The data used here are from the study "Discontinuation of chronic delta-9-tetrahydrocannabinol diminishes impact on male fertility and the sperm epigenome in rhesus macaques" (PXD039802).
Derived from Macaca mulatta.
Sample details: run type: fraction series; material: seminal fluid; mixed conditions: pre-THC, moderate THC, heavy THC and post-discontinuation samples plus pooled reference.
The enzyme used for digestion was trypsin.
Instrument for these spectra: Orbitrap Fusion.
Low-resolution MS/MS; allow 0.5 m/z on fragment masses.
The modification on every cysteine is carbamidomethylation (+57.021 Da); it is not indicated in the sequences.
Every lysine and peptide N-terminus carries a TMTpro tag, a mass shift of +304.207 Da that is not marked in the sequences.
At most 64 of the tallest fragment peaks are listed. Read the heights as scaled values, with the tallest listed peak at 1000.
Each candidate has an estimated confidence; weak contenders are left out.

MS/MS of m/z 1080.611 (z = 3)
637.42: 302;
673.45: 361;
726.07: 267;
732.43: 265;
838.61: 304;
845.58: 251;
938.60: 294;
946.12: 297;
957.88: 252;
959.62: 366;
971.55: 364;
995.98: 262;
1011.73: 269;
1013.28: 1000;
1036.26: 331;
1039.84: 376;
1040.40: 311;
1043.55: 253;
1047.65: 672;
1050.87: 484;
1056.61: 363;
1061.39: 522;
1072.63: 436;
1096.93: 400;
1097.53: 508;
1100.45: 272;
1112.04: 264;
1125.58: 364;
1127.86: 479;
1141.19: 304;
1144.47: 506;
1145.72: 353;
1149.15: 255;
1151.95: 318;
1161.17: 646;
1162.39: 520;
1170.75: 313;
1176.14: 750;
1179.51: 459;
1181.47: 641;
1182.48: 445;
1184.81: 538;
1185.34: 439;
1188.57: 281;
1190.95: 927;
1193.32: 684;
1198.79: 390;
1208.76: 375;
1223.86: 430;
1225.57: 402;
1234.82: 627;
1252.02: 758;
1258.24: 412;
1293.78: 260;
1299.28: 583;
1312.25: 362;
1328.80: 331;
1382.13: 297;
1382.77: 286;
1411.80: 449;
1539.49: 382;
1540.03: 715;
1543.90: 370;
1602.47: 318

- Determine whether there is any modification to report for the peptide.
  Nope.

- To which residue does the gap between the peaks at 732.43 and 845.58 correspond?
  Measured gap 113.15 versus residue mass 113.08: a match to leucine or isoleucine (L/I).

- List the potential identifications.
  LNSLLNIPEKCPEQGGMIWK
How sure: secure, 99%

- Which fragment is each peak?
  637.42 → y2+
732.43 → b4+
845.58 → b5+
938.60 → y5+
946.12 → b11++
959.62 → b6+
971.55 → y11++
1036.26 → y12++
1072.63 → b7+
1141.19 → y14++
1151.95 → b15++
1411.80 → y19++

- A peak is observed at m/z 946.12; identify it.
  m/z 946.12 is labelled b11++, which refers to the first 11 residues (LNSLLNIPEKC), charge 2+.

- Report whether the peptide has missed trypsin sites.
  Missed cleavages: 1; C-terminal to K10.

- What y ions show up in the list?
  y2, y5, y11, y12, y14 and y19.